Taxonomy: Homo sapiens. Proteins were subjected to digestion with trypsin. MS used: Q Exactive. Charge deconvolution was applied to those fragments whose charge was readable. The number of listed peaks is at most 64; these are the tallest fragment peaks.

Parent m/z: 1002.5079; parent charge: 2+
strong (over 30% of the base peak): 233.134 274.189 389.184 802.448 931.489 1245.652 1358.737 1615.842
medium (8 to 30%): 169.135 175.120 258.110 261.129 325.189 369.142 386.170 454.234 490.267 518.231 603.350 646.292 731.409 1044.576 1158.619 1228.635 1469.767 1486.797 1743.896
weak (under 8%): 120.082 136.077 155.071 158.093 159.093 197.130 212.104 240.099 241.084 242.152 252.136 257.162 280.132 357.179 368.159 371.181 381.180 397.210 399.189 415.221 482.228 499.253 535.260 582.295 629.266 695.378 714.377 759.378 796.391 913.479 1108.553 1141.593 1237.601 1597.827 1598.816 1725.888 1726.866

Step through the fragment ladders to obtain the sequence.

The precursor m/z of 1002.5079 at charge 2+ translates to a neutral mass of 2003.001 Da.

y ladder (C-terminus first), start = water + proton (19.018):
y1 175.120: +156.102 = R
y2 274.189: +99.069 = V
y4 490.267: +216.078 = a gap consistent with D + T, or E + S
y5 603.350: +113.083 = L/I
y6 731.409: +128.059 = Q
y7 802.448: +71.039 = A
y8 931.489: +129.041 = E
y9 1044.576: +113.087 = L/I
y10 1158.619: +114.043 = N
y11 1245.652: +87.033 = S
y12 1358.737: +113.085 = L/I
y13 1486.797: +128.060 = Q
y14 1615.842: +129.045 = E
y15 1743.896: +128.054 = Q
Delta mass, final y ion to intact peptide (MH+): 260.11 = a gap consistent with L/I + M(+15.99), or P + Y

Reading from the N-terminal end, the b series starts at a proton (1.007):
b2 261.129: +260.122 = a gap consistent with L/I + M(+15.99), or P + Y
b3 389.184: +128.055 = Q
b4 518.231: +129.047 = E
b5 646.292: +128.061 = Q
b6 759.378: +113.086 = L/I

Partial sequence: [260.122 Da]QEQLSNLEAQL[216.078 Da]VR. Read L as L or I.

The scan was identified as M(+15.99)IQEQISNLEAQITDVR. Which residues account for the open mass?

260.122 Da is M(+15.99)I, whose residues add up to 260.119.
216.078 Da is TD, whose residues add up to 216.075.
Peptide mass: 2002.999 Da (calculated).

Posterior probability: 99%
Identified fragments: 158.093 = y(1)-NH3, 175.120 = y(1), 197.130 = b(2)-CH4SO, 233.134 = a(2), 240.099 = QE-H2O internal, 242.152 = IQ internal, 257.162 = y(2)-NH3, 258.110 = QE internal, 261.129 = b(2), 274.189 = y(2), 325.189 = b(3)-CH4SO, 357.179 = NLE internal, 368.159 = QEQ-H2O internal, 371.181 = b(3)-H2O, 386.170 = QEQ internal, 389.184 = b(3), 454.234 = b(4)-CH4SO, 490.267 = y(4), 499.253 = IQEQ internal, 518.231 = b(4), 582.295 = b(5)-CH4SO, 603.350 = y(5), 629.266 = b(5)-NH3, 646.292 = b(5), 695.378 = b(6)-CH4SO, 714.377 = y(6)-NH3, 731.409 = y(6), 759.378 = b(6), 802.448 = y(7), 913.479 = y(8)-H2O, 931.489 = y(8), 1044.576 = y(9), 1141.593 = y(10)-NH3, 1158.619 = y(10), 1228.635 = y(11)-NH3, 1245.652 = y(11), 1358.737 = y(12), 1469.767 = y(13)-NH3, 1486.797 = y(13), 1597.827 = y(14)-H2O, 1598.816 = y(14)-NH3, 1615.842 = y(14), 1725.888 = y(15)-H2O, 1726.866 = y(15)-NH3, 1743.896 = y(15)